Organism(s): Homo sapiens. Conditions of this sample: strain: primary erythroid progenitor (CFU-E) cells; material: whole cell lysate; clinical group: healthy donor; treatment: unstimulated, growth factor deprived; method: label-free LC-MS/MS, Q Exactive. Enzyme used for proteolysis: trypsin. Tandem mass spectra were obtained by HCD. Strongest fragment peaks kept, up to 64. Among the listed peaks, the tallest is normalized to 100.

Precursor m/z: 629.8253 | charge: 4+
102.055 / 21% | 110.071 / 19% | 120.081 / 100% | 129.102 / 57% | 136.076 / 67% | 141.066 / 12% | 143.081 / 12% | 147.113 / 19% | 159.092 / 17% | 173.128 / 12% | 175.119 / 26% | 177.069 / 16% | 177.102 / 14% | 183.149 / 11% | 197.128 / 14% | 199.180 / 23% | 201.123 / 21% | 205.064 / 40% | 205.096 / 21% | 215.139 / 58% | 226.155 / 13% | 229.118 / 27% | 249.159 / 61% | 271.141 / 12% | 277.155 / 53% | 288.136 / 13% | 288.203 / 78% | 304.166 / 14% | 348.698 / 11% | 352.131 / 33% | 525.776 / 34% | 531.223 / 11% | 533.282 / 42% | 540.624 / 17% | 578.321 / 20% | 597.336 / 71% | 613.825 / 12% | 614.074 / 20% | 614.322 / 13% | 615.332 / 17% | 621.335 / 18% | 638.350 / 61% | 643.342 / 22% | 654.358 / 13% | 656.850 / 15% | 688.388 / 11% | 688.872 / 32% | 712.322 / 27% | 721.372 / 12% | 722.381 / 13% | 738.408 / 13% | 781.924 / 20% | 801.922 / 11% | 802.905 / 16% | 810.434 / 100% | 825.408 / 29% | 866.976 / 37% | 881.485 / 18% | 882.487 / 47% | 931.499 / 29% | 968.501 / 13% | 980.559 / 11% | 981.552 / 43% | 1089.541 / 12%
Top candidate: M[Oxidation]GFGFVEIGSVTPKPQEGNPRPR - 99%
Calculated mass: 2515.2642 Da
Backbone bonds with an ion: 13 of 22
From protein: Dihydroorotate dehydrogenase (quinone), mitochondrial (DHODH, Q02127)
Residues whose order the peaks leave open: M1-G2, G4-F5, P13-K14, P15-E17, G18-P22
Peak annotations:
175.119	y1+
348.698	y6++
525.776	y9++
638.350	y11++
688.872	y12++
738.408	y13++
781.924	y14++
810.434	y15++
540.624	y15+++
866.976	y16++
578.321	y16+++
931.499	y17++
621.335	y17+++
654.358	y18+++
722.381	y20+++
205.064	b2+
352.131	b3+
801.922	y15-NH3++
141.066	b2-CH4SO+
288.136	b3-CH4SO+
177.069	a2+
613.825	parent-CH4SO++++
304.166	int GFV
102.055	imm(E)
120.081	imm(F)
614.074	parent-CH4SO++++ 13C
614.322	parent-CH4SO++++ 13C2